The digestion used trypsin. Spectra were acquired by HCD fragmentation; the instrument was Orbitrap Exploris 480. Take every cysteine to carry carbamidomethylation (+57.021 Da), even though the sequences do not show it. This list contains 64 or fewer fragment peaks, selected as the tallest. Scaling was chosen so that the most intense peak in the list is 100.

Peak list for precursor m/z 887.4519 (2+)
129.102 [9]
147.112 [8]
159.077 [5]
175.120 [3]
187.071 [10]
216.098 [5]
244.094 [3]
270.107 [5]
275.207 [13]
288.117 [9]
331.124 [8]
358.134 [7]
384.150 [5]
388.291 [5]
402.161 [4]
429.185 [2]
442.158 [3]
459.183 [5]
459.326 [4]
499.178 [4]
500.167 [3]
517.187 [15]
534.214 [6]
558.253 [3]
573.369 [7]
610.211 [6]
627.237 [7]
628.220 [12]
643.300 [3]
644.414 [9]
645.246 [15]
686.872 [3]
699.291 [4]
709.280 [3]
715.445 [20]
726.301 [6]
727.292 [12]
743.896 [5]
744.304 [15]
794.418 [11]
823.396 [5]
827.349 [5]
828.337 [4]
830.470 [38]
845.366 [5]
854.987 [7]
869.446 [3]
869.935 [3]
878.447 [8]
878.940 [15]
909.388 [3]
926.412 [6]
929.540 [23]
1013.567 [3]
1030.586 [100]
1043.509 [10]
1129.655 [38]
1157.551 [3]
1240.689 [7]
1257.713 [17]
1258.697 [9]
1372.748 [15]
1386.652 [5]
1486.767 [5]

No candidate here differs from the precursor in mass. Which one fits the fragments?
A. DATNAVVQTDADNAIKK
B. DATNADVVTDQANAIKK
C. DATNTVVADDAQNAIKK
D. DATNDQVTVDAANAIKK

D.

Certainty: very strong, 99%
Fragment assignments:
129.102 → y_1-H2O
147.112 → y_1
159.077 → a_2
187.071 → b_2
216.098 → TN internal
244.094 → DQ internal
270.107 → b_3-H2O
275.207 → y_2
288.117 → b_3
331.124 → TND internal
358.134 → NDQ internal
384.150 → b_4-H2O
388.291 → y_3
402.161 → b_4
459.183 → TNDQ internal
459.326 → y_4
499.178 → b_5-H2O
517.187 → b_5
573.369 → y_5
627.237 → b_6-H2O
628.220 → b_6-NH3
644.414 → y_6
645.246 → b_6
686.872 → y_13^2
715.445 → y_7
726.301 → b_7-H2O
727.292 → b_7-NH3
743.896 → y_14^2
794.418 → y_15^2
827.349 → b_8-H2O
828.337 → b_8-NH3
830.470 → y_8
845.366 → b_8
878.447 → precursor-H2O^2
878.940 → precursor-NH3^2
926.412 → b_9-H2O
929.540 → y_9
1013.567 → y_10-NH3
1030.586 → y_10
1129.655 → y_11
1240.689 → y_12-NH3
1257.713 → y_12
1372.748 → y_13